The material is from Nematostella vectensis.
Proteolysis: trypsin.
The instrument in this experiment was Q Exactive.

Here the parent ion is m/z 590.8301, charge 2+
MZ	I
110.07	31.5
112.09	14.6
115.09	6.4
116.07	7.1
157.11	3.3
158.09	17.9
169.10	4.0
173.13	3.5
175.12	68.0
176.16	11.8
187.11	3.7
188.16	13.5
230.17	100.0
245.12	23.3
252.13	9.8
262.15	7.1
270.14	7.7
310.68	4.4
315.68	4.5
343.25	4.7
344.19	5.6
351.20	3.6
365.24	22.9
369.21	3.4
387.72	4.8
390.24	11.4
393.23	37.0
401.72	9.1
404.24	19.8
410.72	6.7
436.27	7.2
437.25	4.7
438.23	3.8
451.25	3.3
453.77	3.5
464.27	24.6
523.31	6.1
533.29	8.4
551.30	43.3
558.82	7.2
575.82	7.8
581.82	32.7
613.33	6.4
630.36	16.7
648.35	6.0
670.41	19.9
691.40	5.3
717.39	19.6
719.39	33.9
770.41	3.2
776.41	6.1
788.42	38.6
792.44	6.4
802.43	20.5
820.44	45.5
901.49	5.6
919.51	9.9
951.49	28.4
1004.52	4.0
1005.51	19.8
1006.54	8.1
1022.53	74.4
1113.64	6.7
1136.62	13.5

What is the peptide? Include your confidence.
[+229.1629]-YASPATVSR
Confidence: 0.99
Runners-up: n/a

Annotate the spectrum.
175.12 [y1+]; 262.15 [y2+]; 630.36 [y6+]; 717.39 [y7+]; 788.42 [y8+]; 393.23 [b1+]; 464.27 [b2+]; 551.30 [b3+]; 648.35 [b4+]; 719.39 [b5+]; 820.44 [b6+]; 919.51 [b7+]; 1006.54 [b8+]; 157.11 [y1-H2O+]; 158.09 [y1-NH3+]; 245.12 [y2-NH3+]; 344.19 [y3-NH3+]; 613.33 [y6-NH3+]; 770.41 [y8-H2O+]; 533.29 [b3-H2O+]; 802.43 [b6-H2O+]; 901.49 [b7-H2O+]; 365.24 [a1+]; 436.27 [a2+]; 523.31 [a3+]; 691.40 [a5+]; 792.44 [a6+]; 581.82 [p-H2O++]; 169.10 [int(PA)]; 187.11 [int(VS)]; 252.13 [int(PAT-H2O)]; 270.14 [int(PAT)]; 369.21 [int(PATV)]; 112.09 [immonium R-NH3]; 230.17 [tag ion]

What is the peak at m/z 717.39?
The ion y7+ gives the peak at m/z 717.39; it corresponds to the last 7 residues (SPATVSR), charge 1+.

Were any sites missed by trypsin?
No missed cleavages.

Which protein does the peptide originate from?
AAA+ ATPase domain-containing protein (NEMVEDRAFT_v1g245829, A7SK91), residues 2093 to 2101.